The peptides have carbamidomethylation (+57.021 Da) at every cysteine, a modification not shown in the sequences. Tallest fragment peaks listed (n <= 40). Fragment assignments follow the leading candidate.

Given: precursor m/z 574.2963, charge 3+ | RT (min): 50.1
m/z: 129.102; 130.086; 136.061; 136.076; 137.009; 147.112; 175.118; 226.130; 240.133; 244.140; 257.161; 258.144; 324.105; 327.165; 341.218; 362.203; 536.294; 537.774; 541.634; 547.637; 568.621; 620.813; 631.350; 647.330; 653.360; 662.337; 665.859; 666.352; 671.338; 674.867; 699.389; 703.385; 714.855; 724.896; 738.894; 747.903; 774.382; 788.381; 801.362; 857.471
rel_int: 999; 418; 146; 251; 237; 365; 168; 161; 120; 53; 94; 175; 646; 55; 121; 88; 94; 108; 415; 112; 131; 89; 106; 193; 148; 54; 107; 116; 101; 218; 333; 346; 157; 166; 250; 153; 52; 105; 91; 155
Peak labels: 147.112 y1, 362.203 y3, 647.330 y6, 857.471 y8, 699.389 y13 2+, 324.105 b2, 537.774 b9 2+, 129.102 y1-H2O, 130.086 y1-NH3, 257.161 y2-H2O, 258.144 y2-NH3, 774.382 y14-NH3 2+, 226.130 b2-H3PO4, 620.813 b11-H2O 2+, 631.350 b12-H3PO4 2+, 671.338 b12-H2O 2+, 674.867 b13-H3PO4 2+, 714.855 b13-H2O 2+, 738.894 b14-H3PO4 2+, 541.634 precursor-H3PO4 3+, 568.621 precursor-NH3 3+
Possible identities:
1. RS(+79.97)PVSTRPLPSTSQK (0.80)
2. RSPVS(+79.97)TRPLPSTSQK (0.10)

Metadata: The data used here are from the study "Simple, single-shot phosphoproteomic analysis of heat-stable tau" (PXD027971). The study's record names Macaca mulatta and Rattus norvegicus. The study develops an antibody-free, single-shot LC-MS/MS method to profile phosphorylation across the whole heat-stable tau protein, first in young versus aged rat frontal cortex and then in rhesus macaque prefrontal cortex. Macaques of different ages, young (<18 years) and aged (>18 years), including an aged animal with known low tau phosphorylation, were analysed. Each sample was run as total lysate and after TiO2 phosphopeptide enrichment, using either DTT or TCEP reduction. Sample conditions: material: dorsolateral prefrontal cortex; time: 28.6 years of age; age group: aged; extract: heat-stable fraction, TiO2 phosphopeptide enrichment. Proteins were proteolysed with trypsin. Source instrument: Q Exactive.